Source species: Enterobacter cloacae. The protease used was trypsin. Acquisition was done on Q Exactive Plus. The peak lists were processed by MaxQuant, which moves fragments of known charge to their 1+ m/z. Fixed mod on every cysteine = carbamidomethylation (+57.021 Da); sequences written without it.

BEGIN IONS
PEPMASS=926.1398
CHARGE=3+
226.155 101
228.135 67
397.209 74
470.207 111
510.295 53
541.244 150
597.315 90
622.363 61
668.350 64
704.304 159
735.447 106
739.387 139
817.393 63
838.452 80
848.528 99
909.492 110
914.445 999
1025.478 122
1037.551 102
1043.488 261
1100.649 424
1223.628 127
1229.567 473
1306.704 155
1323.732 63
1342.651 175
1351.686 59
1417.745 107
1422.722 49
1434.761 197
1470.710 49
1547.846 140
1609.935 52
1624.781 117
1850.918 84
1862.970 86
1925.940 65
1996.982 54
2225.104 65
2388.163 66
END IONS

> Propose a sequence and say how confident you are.
#1 LPKPEGLLSQNEQLWEPLYACYK: 99%

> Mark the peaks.
y3 +CYK: 470.207
y4 +A: 541.244
y5 +Y: 704.304
y6 +L: 817.393
y7 +P: 914.445
y8 +E: 1043.488
y9 +W: 1229.567
y10 +L: 1342.651
y11 +Q: 1470.710
b7: 735.447
b8 +L: 848.528
b12: 1306.704
b13 +Q: 1434.761
b14 +L: 1547.846
b16 +WE: 1862.970
y8-H2O: 1025.478
b13-NH3: 1417.745
internal-PK: 226.155
internal-PEGL: 397.209
internal-PEGLL: 510.295

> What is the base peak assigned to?
Ion: y7. m/z: 914.445. Corresponds to the last 7 residues (PLYACYK), charge 1+.

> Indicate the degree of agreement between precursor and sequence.
We calculate m/z 926.1387, so the error is +1.2 ppm.